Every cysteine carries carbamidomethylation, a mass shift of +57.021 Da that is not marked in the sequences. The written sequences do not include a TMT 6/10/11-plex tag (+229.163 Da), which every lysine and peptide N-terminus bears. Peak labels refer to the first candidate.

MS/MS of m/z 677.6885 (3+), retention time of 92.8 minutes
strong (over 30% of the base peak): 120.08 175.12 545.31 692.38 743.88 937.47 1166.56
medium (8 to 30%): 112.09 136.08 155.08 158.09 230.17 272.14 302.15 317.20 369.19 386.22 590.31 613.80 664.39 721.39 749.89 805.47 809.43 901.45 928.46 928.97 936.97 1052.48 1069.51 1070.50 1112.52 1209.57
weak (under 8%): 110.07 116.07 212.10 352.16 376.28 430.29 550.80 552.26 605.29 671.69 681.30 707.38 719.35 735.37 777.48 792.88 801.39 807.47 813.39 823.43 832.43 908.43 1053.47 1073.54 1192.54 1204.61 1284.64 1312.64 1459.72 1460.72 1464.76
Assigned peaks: no assignments
Top hit: no reliable match
Neutral mass: 2030.044 Da

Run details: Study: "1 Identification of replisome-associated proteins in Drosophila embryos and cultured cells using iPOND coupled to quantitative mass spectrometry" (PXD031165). The sample material stems from Drosophila melanogaster. Digest: trypsin. The fragmentation method was HCD.